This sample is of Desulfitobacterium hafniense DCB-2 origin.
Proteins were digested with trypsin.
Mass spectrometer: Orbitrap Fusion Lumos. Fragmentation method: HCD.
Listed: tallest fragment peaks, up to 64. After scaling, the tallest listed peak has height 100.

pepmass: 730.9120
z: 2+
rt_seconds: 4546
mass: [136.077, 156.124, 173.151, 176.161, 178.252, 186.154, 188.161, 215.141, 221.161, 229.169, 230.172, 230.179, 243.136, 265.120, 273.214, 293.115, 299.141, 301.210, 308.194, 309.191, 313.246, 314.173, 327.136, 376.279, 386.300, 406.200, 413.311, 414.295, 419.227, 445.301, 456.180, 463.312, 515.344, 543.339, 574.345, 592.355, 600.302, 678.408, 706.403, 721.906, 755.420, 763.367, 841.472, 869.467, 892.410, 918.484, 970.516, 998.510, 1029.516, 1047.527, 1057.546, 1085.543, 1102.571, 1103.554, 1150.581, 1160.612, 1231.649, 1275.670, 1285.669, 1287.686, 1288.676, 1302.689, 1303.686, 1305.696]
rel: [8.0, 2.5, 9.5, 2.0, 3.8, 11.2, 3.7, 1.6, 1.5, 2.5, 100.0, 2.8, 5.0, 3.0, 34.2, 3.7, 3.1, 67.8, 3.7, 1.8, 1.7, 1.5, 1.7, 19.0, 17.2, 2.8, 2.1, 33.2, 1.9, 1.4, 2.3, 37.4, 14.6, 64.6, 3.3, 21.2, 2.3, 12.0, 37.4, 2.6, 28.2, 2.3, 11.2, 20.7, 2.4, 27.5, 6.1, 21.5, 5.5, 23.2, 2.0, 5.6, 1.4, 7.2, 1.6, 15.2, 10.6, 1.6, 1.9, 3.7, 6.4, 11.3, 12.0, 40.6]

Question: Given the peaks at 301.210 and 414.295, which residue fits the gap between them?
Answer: Gap 113.085: leucine or isoleucine (L/I), residue mass 113.084.

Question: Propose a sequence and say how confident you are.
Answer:
- (+229.16)-AIEYYESK(+229.16), probability 0.99

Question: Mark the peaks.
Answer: 376.28 y(1) | 463.31 y(2) | 592.36 y(3) | 755.42 y(4) | 918.48 y(5) | 1047.53 y(6) | 1160.61 y(7) | 301.21 b(1) | 414.30 b(2) | 543.34 b(3) | 706.40 b(4) | 869.47 b(5) | 998.51 b(6) | 1085.54 b(7) | 445.30 y(2)-H2O | 574.35 y(3)-H2O | 1029.52 y(6)-H2O | 273.21 a(1) | 386.30 a(2) | 515.34 a(3) | 678.41 a(4) | 841.47 a(5) | 970.52 a(6) | 1057.55 a(7) | 721.91 p-H2O^2 | 215.14 int(IE-CO) | 243.14 int(IE) | 265.12 int(EY-CO) | 293.12 int(EY) | 299.14 int(YY-CO) | 327.14 int(YY) | 406.20 int(IEY) | 456.18 int(EYY) | 136.08 imm(Y) | 230.17 cleaved tag

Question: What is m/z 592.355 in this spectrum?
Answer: mz=592.355; ion=y(3); description=the last 3 residues (ESK), charge 1+